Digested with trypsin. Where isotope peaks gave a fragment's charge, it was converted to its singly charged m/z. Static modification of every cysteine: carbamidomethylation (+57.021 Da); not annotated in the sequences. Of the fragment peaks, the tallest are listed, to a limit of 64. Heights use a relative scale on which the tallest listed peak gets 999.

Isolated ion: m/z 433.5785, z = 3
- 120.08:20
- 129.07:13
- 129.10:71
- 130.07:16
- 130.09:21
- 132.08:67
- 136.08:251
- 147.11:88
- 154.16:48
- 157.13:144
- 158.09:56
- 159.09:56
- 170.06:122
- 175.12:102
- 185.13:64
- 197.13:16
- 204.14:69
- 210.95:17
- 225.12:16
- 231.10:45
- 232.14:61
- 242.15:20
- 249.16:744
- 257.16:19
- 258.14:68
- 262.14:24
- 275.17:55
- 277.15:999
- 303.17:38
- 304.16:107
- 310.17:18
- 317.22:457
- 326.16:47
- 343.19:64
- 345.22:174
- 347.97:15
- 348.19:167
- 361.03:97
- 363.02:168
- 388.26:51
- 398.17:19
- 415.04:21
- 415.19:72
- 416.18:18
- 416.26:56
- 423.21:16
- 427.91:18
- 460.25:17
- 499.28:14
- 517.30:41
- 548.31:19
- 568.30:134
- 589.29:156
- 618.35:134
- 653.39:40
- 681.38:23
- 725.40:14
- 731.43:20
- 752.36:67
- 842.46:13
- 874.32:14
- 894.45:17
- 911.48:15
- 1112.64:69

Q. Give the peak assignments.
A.
mz,ion
147.11,y1
275.17,y2
388.26,y3
517.30,y4
618.35,y5
731.43,y6
1112.64,y9
343.19,b2
568.30,b4
681.38,b5
911.48,b7
129.10,y1-H2O
130.09,y1-NH3
257.16,y2-H2O
258.14,y2-NH3
499.28,y4-H2O
842.46,y7-NH3
548.31,y9-NH3²⁺
326.16,b2-NH3
423.21,b3-NH3
894.45,b7-NH3
653.39,a5
427.91,precursor-NH3³⁺
159.09,W immonium

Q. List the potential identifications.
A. WRPQLTELQK
Confidence: confident, 99%
Other contenders: none close

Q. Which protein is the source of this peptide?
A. Lysine-specific demethylase 6A isoform X1 (LOC118279250, A0A9R0DX30, Spodoptera frugiperda), residues 765 to 774; number of other genes with the same peptide: 1.

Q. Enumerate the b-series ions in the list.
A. b2, b4, b5 and b7.

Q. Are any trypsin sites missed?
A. No site was missed.